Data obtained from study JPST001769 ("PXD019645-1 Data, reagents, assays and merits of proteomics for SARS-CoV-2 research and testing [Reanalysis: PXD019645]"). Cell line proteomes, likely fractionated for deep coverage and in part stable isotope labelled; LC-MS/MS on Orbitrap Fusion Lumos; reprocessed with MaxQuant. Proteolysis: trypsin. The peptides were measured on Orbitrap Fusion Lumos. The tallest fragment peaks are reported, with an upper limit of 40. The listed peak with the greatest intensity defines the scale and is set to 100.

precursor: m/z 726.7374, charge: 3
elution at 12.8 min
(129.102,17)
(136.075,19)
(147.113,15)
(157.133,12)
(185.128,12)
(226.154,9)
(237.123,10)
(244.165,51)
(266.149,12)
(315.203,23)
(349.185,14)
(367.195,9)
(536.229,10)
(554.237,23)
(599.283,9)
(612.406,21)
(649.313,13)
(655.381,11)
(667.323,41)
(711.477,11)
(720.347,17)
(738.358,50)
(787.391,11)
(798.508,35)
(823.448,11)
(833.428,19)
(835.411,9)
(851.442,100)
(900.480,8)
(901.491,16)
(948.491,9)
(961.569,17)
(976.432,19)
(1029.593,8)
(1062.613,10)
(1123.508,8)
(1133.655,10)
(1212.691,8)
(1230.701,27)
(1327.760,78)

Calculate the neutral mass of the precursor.
2177.190 Da; that is (m/z − 1.00728) times 3.

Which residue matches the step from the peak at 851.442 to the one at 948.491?
A residue mass of 97.053, that of proline (P), matches the observed gap of 97.049.

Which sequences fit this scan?
IAPSHTMIPPATYSVALLAPK - almost certain

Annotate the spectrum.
{"y1-18": 129.102, "immonium Y": 136.075, "y1": 147.113, "a2": 157.133, "b2": 185.128, "y2-18": 226.154, "y2": 244.165, "int. PPA": 266.149, "y3": 315.203, "int. PPAT": 367.195, "int. PSHTM": 554.237, "y6": 612.406, "y13-18^2": 655.381, "int. PSHTMI": 667.323, "y7": 711.477, "b7-18": 720.347, "b7": 738.358, "y8": 798.508, "a8": 823.448, "b8-18": 833.428, "b8": 851.442, "b9": 948.491, "y9": 961.569, "y10": 1062.613, "y11": 1133.655, "y12-18": 1212.691, "y12": 1230.701, "y13": 1327.760}

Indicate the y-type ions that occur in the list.
y1, y2, y3, y6, y7, y8, y9, y10, y11, y12 and y13.